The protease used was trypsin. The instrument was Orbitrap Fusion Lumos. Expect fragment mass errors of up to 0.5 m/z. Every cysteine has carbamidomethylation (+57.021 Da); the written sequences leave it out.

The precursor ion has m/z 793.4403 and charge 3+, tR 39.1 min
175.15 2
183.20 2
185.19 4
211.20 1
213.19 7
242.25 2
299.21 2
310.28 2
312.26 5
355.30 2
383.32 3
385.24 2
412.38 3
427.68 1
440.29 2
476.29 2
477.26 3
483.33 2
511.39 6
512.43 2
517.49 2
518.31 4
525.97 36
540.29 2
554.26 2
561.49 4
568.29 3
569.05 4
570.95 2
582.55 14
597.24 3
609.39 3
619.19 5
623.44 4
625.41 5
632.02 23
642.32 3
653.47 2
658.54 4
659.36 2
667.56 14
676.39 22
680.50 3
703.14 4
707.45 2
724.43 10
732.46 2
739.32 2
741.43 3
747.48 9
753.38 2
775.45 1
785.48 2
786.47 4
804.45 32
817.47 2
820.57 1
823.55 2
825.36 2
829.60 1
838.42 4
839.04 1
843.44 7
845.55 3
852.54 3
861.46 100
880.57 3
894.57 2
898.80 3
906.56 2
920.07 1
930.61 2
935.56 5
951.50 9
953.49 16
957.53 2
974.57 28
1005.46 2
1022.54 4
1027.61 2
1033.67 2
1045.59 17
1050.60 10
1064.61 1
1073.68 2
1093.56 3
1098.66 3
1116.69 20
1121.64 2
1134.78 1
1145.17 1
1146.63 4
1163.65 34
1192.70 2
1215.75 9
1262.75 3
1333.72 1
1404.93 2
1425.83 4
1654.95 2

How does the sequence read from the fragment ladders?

Neutral mass 2377.299 Da (precursor m/z 793.4403, 3+).

y ladder, starting at 19.018 for water plus a proton, read from the C-terminus:
y1 175.15: +156.13 = R
y? 518.31: +343.16 = unidentified residues
y? 676.39: +158.08 = maybe A + S, or G + T; order not shown
y? 747.48: +71.09 = A
y? 804.45: +56.97 = G
y? 861.46: +57.01 = G
y? 974.57: +113.11 = L/I
y? 1045.59: +71.02 = A
y? 1116.69: +71.10 = A
y? 1215.75: +99.06 = V
y? 1425.83: +210.08 = maybe L/I + P; order not shown
y? 1654.95: +229.12 = maybe D + N, or K/Q + T; order not shown
Difference between MH+ and the last y ion: 723.36 = unidentified residues

b-ion series, N-terminus onward, starting at 1.007 (a proton):
b2 213.19: +212.18 = maybe D + P, or L/I + V; order not shown
b3 312.26: +99.07 = V
b4 383.32: +71.06 = A
b? 511.39: +128.07 = maybe K/Q, or A + G; order not shown
b? 625.41: +114.02 = N
b? 724.43: +99.02 = V
b? 838.42: +113.99 = N
b? 953.49: +115.07 = D
b? 1050.60: +97.11 = P
b? 1163.65: +113.05 = L/I
b? 1262.75: +99.10 = V
b? 1333.72: +70.97 = A
b? 1404.93: +71.21 = A

From these steps alone: <212.18>VA<128.07>NVNDPLVAALGGA<158.08><343.16>R. I and L are not distinguished.

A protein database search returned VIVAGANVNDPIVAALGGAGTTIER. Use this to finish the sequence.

The gap of 212.18 is VI, calculated 212.152.
The gap of 128.07 is GA, calculated 128.059.
The gap of 158.08 is GT, calculated 158.069.
The gap of 343.16 is TIE, calculated 343.174.
Calculated mass 2377.297 Da; observed 2377.299 Da.

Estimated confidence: 0.99
Matched peaks: y1 175.15; a2 185.19; b2 213.19; b3 312.26; b4 383.32; b6 511.39; b6 isotope 512.43; y4 518.31; b11++ 525.97; b12++ 582.55; b7 625.41; b13++ 632.02; b14++ 667.56; y6 676.39; b15++ 703.14; b8-NH3 707.45; b8 724.43; y7 747.48; y8-H2O 786.47; y8 804.45; b9 838.42; y9-H2O 843.44; y9 861.46; b20++ 880.57; b10-H2O 935.56; b10 953.49; y10 974.57; a11 1022.54; y11 1045.59; b11 1050.60; y12-H2O 1098.66; y12 1116.69; b12-NH3 1146.63; b12 1163.65; y13 1215.75; b13 1262.75; b14 1333.72; b15 1404.93; y15 1425.83; y17 1654.95